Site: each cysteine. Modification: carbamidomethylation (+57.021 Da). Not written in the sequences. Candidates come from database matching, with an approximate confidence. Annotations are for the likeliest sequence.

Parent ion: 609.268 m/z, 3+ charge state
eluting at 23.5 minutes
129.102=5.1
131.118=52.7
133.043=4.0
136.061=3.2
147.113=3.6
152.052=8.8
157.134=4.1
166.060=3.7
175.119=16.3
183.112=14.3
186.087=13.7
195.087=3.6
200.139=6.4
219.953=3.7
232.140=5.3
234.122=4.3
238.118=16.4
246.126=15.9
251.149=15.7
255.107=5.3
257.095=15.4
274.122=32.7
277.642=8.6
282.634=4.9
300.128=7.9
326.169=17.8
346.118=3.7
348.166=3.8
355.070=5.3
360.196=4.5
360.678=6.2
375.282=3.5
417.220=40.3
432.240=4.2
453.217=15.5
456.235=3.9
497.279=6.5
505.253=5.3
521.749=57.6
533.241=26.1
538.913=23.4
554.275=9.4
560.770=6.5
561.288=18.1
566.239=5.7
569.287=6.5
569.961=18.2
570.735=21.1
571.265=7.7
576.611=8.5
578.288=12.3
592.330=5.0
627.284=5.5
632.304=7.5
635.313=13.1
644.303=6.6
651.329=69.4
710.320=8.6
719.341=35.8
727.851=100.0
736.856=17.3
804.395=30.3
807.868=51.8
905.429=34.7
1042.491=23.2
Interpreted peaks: y14-H3PO4^2+ 727.851; y6 651.329; y10-H3PO4^2+ 521.749; y15-H3PO4^2+ 807.868; y4 417.220; y9-H3PO4 905.429; b2 274.122; y10-H3PO4 1042.491; y10^2+ 570.735; y6^2+ 326.169; y1 175.119; a2 246.126; LH internal 251.149; y9-H3PO4^2+ 453.217; GQ internal 186.087; y12-H3PO4^2+ 635.313; y11-H3PO4^2+ 578.288; y5 554.275; y5^2+ 277.642; prec-H3PO4^3+ 576.611; GQN internal 300.128; y7-H3PO4^2+ 360.678; y11^2+ 627.284; y2 232.140; y3 360.196; imm(C(cam)) 133.043; CGQ internal 346.118; HG internal 195.087
Top candidate: LCGQNLHGQS(ph)PHGQGR, 99%
Modifications: phosphorylation on S10 | Explained intensity: 60% | Protein: Protein CBFA2T2 (CBFA2T2, O43439) | Neutral mass: 1824.782 Da | Residues whose order the peaks leave open: L1-C2, G3-N5, H7-S10

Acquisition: Taxon: Homo sapiens. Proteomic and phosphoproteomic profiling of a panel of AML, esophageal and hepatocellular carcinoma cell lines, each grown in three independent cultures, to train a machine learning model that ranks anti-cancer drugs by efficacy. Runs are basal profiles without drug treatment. Sample details: material: cancer cell line. For digestion, trypsin was used. The mass spectrometer was Q Exactive Plus.